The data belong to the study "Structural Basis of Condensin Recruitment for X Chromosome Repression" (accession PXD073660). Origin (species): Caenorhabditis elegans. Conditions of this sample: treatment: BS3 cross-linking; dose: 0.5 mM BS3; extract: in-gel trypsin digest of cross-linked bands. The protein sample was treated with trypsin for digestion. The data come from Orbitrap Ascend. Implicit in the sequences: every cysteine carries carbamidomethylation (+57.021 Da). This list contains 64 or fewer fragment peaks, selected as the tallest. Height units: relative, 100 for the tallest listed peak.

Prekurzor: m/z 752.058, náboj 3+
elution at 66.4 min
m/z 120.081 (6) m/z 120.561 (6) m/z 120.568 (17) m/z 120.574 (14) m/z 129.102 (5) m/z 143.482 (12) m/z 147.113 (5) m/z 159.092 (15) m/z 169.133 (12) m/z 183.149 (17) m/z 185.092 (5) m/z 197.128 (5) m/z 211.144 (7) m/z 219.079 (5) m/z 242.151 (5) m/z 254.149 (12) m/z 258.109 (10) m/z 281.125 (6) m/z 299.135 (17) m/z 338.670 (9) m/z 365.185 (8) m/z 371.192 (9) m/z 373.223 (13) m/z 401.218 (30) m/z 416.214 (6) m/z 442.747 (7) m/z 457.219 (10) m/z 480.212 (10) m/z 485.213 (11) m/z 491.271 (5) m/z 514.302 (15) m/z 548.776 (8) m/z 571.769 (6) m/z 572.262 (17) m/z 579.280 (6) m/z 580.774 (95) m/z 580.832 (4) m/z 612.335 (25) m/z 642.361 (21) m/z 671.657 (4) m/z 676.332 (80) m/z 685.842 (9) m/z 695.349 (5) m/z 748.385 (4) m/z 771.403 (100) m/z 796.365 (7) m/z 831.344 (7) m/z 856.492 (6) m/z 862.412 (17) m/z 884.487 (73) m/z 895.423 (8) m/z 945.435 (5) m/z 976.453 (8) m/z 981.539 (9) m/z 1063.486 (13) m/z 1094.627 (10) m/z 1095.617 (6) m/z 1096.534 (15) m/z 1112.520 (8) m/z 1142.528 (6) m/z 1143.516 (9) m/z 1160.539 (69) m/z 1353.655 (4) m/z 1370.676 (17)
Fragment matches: 120.08 = imm. F; 129.10 = y1-H2O; 147.11 = y1; 159.09 = imm. W; 169.13 = a2; 183.15 = int IP-CO; 185.09 = int PS; 197.13 = b2; 211.14 = int IP; 219.08 = int AM[Oxidation]; 242.15 = int LQ; 254.15 = b3; 258.11 = int QE; 281.13 = int PSN-H2O; 299.14 = int PSN; 338.67 = y6++; 365.19 = y3; 371.19 = int LQE; 373.22 = a4; 401.22 = b4; 416.21 = y4-CH4SO; 480.21 = y4; 485.21 = int PSNW; 514.30 = b5; 548.78 = y10-CH4SO++; 571.77 = y10-H2O++; 572.26 = y10-NH3++; 579.28 = y5; 580.77 = y10++; 612.34 = y6-CH4SO; 642.36 = b6; 676.33 = y6; 685.84 = y12++; 695.35 = int PIPSNW; 771.40 = b7; 856.49 = a8; 862.41 = y7; 884.49 = b8; 976.45 = y8; 981.54 = b9; 1063.49 = y9; 1094.63 = b10; 1096.53 = y10-CH4SO; 1142.53 = y10-H2O; 1143.52 = y10-NH3; 1160.54 = y10; 1353.66 = y12-NH3; 1370.68 = y12
Call: [Delta:H(2)C(2)]-GLGFLQEIPIPSNWPVDAM[Oxidation]K - 80%
Observed mass: 2253.152 Da